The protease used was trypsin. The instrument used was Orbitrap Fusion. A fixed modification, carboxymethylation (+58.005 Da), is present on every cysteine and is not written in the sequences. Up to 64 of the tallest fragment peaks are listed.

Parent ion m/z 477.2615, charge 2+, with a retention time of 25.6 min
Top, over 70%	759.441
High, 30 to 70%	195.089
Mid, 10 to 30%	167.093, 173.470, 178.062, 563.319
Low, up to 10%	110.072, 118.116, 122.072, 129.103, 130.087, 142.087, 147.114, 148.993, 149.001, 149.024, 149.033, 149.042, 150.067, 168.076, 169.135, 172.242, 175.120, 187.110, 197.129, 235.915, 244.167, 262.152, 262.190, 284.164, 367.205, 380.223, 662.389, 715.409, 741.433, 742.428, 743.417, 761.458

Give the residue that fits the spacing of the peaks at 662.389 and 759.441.
A gap of 97.052 fits proline (P), residue mass 97.053.

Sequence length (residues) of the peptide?
Number of residues: 9.

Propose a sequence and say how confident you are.
1. GHPVSTLSR | 99%

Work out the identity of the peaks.
m/z 110.072: H immonium
m/z 167.093: a2
m/z 169.135: internal PV-CO
m/z 175.120: y1
m/z 187.110: internal VS
m/z 195.089: b2
m/z 197.129: internal PV
m/z 262.152: y2
m/z 284.164: internal PVS
m/z 380.223: y7++
m/z 563.319: y5
m/z 662.389: y6
m/z 741.433: y7-H2O
m/z 759.441: y7

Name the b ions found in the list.
b2.

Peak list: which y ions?
y1, y2, y5, y6 and y7.

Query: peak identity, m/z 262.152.
It is y2 at m/z 262.152: the last 2 residues (SR), charge 1+.